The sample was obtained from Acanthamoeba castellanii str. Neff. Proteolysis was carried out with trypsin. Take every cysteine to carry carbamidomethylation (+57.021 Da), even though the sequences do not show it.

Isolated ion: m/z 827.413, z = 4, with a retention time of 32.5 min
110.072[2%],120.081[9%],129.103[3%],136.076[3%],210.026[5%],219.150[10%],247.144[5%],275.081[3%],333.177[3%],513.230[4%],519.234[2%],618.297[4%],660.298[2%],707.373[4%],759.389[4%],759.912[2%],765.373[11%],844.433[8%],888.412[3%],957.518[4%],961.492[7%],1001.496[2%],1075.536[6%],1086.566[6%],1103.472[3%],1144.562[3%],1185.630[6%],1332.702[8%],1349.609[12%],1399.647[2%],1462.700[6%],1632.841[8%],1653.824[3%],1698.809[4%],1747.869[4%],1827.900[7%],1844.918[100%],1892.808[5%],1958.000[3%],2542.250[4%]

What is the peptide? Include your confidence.
FVYAHFPVNCNIPDDGKFVEIHNFLGEK
ID confidence: 90%

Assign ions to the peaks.
110.072: imm H; 120.081: imm F; 129.103: y_1-H2O; 136.076: imm Y; 219.150: a_2; 247.144: b_2; 275.081: internal-NC; 333.177: y_3; 513.230: internal-PDDGK; 519.234: internal-YAHF; 660.298: internal-PDDGKF; 707.373: y_6; 765.373: b_6; 844.433: y_7; 957.518: y_8; 961.492: b_8; 1075.536: b_9; 1086.566: y_9; 1185.630: y_10; 1332.702: y_11; 1349.609: b_11; 1462.700: b_12; 1632.841: y_14; 1747.869: y_15; 1827.900: y_16-NH3; 1844.918: y_16; 1958.000: y_17; 2542.250: y_22

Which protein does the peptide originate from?
Ribosomal protein L6, putative (ACA1_094930, L8GJF7), residues 94 to 121.

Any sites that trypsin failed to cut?
1 missed: after K17.

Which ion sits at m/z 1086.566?
For m/z 1086.566, the assignment is y_9: the last 9 residues (EIHNFLGEK), charge 1+.